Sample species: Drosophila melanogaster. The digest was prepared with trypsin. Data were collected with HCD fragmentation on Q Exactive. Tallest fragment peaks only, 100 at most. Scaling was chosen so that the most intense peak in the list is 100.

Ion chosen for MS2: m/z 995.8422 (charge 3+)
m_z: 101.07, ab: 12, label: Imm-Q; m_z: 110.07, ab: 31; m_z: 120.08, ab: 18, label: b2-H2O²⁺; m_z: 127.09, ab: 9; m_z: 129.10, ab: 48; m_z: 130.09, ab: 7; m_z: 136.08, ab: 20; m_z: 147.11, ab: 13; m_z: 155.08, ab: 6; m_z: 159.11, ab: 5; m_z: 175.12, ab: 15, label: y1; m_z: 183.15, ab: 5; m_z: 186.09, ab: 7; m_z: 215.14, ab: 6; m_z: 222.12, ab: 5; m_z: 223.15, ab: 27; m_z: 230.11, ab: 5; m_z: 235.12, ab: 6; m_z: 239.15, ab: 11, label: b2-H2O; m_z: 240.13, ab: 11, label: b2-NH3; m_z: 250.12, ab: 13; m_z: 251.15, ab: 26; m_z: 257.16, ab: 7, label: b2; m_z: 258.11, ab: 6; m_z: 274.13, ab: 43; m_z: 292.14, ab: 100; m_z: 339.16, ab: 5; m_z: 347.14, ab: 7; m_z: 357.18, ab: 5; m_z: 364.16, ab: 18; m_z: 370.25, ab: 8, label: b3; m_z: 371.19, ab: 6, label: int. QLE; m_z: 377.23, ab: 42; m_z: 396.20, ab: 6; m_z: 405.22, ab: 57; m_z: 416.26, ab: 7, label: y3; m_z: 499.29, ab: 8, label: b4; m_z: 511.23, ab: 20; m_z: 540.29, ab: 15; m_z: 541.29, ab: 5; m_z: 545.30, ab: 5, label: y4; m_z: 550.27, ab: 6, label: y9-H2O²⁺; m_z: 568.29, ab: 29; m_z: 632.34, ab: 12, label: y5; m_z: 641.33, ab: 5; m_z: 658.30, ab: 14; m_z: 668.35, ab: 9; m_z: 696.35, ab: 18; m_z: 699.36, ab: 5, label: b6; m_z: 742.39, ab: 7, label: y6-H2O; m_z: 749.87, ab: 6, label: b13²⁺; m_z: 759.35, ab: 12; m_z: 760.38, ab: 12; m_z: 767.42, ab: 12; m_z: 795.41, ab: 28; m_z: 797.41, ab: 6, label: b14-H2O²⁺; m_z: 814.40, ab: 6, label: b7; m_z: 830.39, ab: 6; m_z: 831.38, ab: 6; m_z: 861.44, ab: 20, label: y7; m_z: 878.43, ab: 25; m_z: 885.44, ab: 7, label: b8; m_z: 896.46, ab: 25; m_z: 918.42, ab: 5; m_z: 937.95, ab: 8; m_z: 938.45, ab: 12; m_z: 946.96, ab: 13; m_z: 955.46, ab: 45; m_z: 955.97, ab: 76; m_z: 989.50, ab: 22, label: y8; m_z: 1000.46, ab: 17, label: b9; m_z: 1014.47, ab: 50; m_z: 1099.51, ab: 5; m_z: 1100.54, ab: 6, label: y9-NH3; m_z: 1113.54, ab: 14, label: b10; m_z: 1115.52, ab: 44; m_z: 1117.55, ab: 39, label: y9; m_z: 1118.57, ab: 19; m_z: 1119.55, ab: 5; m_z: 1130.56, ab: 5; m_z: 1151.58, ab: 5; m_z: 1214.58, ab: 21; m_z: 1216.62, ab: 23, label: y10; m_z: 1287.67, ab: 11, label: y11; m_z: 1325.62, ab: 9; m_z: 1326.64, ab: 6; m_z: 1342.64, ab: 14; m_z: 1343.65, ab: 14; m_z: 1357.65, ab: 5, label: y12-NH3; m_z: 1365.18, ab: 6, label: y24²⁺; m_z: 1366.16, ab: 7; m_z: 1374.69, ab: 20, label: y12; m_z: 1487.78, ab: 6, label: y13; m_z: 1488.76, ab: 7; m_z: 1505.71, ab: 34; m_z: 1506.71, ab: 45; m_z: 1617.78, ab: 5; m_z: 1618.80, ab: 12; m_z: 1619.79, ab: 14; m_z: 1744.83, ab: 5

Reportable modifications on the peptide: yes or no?
Yes. What should be reported: deamidation on N7.

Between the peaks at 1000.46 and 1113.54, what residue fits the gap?
The peaks are 113.08 apart, matching leucine or isoleucine (L/I) with residue mass 113.08.

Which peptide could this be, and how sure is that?
KQLEAEN[+0.9840]ADLKQELSAVQQTQSELQR (0.98)

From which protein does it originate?
Aluminum tubes, isoform G (alt, Q960Y8), residues 508 to 533.

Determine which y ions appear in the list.
y1, y3, y4, y5, y7, y8, y9, y10, y11, y12, y13 and y24.

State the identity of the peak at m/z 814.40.
The signal at m/z 814.40 is annotated b7: the first 7 residues (KQLEAEN), charge 1+.

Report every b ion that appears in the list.
b2, b3, b4, b6, b7, b8, b9, b10 and b13.